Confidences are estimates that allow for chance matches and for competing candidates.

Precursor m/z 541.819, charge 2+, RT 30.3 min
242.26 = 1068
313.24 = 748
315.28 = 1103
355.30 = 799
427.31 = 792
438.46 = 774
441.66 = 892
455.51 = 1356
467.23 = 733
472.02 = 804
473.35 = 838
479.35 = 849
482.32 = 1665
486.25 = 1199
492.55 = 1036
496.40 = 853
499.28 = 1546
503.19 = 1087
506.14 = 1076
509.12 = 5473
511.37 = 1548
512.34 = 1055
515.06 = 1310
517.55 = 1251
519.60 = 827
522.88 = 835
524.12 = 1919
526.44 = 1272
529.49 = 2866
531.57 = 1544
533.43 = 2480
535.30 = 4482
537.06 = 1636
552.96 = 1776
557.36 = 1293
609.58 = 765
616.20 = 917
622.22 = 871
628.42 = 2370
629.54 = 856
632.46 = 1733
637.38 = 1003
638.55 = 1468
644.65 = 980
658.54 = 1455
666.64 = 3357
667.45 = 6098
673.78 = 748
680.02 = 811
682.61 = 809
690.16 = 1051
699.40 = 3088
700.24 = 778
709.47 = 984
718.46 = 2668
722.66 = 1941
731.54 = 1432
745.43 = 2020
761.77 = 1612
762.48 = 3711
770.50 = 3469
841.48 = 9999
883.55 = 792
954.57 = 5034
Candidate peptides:
1. KLAAAAAGQGPK, confident, 99%
PTMs: none
Chemical formula: C47H83N15O14
Theoretical neutral mass: 1081.6244 Da
Matched peaks:
242.26 = 1068 b2
313.24 = 748 b3
315.28 = 1103 ?
355.30 = 799 ?
427.31 = 792 a5
438.46 = 774 b5-NH3
441.66 = 892 ?
455.51 = 1356 ?
467.23 = 733 ?
472.02 = 804 ?
473.35 = 838 ?
479.35 = 849 ?
482.32 = 1665 ?
486.25 = 1199 y5
492.55 = 1036 ?
496.40 = 853 ?
499.28 = 1546 ?
503.19 = 1087 ?
506.14 = 1076 ?
509.12 = 5473 ?
511.37 = 1548 ?
512.34 = 1055 ?
515.06 = 1310 ?
517.55 = 1251 ?
519.60 = 827 ?
522.88 = 835 ?
524.12 = 1919 ?
526.44 = 1272 b6
529.49 = 2866 ?
531.57 = 1544 ?
533.43 = 2480 ?
535.30 = 4482 ?
537.06 = 1636 ?
552.96 = 1776 ?
557.36 = 1293 y6
609.58 = 765 ?
616.20 = 917 ?
622.22 = 871 ?
628.42 = 2370 y7
629.54 = 856 y7 M+1
632.46 = 1733 ?
637.38 = 1003 b8-NH3
638.55 = 1468 ?
644.65 = 980 ?
658.54 = 1455 ?
666.64 = 3357 ?
667.45 = 6098 ?
673.78 = 748 ?
680.02 = 811 ?
682.61 = 809 ?
690.16 = 1051 ?
699.40 = 3088 y8
700.24 = 778 y8 M+1
709.47 = 984 ?
718.46 = 2668 ?
722.66 = 1941 ?
731.54 = 1432 ?
745.43 = 2020 ?
761.77 = 1612 ?
762.48 = 3711 ?
770.50 = 3469 y9
841.48 = 9999 y10
883.55 = 792 ?
954.57 = 5034 y11

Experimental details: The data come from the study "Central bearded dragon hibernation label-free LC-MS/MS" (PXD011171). The specimen is from Pogona vitticeps. The protease used was trypsin. For these measurements the instrument was Orbitrap Fusion Lumos. Fragment m/z values are accurate only to about 0.5.